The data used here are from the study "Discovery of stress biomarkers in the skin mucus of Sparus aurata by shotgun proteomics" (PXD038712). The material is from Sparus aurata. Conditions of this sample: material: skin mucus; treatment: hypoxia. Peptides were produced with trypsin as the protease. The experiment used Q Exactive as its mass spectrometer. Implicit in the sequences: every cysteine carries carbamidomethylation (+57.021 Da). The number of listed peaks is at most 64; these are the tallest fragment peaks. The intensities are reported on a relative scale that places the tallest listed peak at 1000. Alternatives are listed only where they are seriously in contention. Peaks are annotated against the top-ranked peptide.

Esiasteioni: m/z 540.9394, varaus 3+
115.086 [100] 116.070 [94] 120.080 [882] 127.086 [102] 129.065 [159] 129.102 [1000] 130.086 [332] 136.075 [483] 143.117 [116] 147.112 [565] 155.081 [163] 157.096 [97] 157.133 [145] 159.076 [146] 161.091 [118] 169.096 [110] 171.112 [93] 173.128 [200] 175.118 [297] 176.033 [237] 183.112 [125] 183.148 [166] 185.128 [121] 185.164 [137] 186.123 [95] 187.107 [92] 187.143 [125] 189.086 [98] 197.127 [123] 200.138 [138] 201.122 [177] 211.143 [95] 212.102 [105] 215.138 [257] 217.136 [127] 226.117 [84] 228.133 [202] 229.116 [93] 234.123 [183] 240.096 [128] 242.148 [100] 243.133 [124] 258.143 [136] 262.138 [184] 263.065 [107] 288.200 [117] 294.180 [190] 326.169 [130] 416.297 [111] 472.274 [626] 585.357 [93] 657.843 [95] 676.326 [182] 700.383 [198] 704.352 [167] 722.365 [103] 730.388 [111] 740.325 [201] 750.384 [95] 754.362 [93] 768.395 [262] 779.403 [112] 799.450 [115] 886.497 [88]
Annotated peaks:
120.080	immonium F
129.102	y1-H2O
130.086	y1-NH3
147.112	y1
215.138	a2
226.117	internal-PGA
243.133	b2
294.180	y2
676.326	y6-CH4SO
722.365	y14-CH4SO(2+)
740.325	y6
750.384	b8-H2O
754.362	y14(2+)
768.395	b8
Candidates, best first: {"IEGRPGASLPSM[Oxidation]DFK": 0.90}
Intensity explained: 37%; Backbone bonds with an ion: 6 of 14; Organism: Sparus aurata; Residues the ladder does not order: G3-S8, P10-D13